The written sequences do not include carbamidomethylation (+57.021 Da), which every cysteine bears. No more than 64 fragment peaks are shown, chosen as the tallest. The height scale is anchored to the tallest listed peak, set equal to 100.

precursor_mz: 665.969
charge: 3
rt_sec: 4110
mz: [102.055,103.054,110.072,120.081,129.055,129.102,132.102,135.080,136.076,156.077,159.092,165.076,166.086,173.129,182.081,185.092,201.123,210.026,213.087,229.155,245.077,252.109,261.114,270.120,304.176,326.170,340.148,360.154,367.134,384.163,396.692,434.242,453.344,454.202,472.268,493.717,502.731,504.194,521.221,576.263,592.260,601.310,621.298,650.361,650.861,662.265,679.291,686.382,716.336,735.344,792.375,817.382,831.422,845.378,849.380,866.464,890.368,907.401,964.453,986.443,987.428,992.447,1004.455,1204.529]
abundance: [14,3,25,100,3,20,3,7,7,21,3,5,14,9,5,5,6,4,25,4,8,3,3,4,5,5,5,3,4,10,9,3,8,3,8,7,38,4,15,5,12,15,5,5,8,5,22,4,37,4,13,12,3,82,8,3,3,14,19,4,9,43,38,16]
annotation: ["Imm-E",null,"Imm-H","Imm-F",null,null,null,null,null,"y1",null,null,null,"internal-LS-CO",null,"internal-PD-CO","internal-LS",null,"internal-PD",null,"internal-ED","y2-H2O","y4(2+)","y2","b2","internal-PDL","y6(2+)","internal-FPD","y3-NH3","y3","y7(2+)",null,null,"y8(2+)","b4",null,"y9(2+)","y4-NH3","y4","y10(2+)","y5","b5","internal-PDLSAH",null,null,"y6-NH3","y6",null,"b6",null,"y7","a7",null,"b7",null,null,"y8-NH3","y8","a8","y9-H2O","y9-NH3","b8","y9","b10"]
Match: RFPAEDEFPDLSAHNNH
Est. probability: 0.99
Calculated monoisotopic mass: 1994.8871 Da; Cleavages seen: 14 of 16; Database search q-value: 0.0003; Protein: Creatine kinase B-type (CKB, P12277); Taxon: Homo sapiens; Specificity: one end was not made by the enzyme

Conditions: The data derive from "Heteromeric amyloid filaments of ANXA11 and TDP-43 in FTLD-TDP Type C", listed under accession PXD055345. The analysed material came from Homo sapiens. Sample details: material: prefrontal cortex, sarkosyl-insoluble filament extract; clinical group: FTLD-TDP type C; extract: sarkosyl-insoluble, chymotrypsin digest; fraction: 3. Digestion enzyme: chymotrypsin. Spectra from Q Exactive Plus, fragmentation method HCD.